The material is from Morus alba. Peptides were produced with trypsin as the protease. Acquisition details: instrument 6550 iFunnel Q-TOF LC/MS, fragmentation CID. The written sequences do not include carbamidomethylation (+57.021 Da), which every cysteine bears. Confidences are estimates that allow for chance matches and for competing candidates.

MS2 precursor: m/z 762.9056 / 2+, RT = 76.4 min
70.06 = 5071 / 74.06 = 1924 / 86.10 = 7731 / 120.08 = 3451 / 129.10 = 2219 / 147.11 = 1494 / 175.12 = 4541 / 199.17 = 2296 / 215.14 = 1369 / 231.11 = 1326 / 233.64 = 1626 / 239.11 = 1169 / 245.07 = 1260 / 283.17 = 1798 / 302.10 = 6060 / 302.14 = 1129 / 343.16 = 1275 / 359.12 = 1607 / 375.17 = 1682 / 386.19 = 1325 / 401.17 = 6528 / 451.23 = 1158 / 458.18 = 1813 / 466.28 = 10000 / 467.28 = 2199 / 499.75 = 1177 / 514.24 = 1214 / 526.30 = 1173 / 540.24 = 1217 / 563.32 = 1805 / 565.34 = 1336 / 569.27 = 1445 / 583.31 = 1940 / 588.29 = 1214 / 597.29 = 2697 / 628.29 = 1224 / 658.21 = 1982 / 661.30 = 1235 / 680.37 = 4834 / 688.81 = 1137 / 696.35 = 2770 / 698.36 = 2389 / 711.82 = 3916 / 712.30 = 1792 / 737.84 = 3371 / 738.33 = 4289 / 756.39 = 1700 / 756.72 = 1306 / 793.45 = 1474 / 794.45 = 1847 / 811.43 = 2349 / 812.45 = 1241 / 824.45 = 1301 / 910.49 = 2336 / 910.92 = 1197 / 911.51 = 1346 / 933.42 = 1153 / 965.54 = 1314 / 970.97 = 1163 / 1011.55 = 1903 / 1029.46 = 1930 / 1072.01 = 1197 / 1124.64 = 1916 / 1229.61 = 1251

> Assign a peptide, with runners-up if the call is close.
[Acetyl]-SDGVLTVLDGTHLR
Certainty: high

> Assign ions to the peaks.
m/z 74.06: imm. T
m/z 86.10: imm. L/I
m/z 175.12: y1+
m/z 245.07: b2+
m/z 302.10: b3+
m/z 401.17: b4+
m/z 514.24: b5+
m/z 526.30: y4+
m/z 597.29: b6-H2O+
m/z 696.35: b7-H2O+
m/z 698.36: y6+
m/z 811.43: y7+
m/z 910.49: y8+
m/z 1011.55: y9+
m/z 1124.64: y10+
Probably co-isolated: VGEGDVAQCISGFTALDVPPPR (3+), giving b4+ 343.16, b5+ 458.18, y4+ 466.28, y5+ 565.34, y6+ 680.37, y7+ 793.45, y9+ 965.54, b10+ 1029.46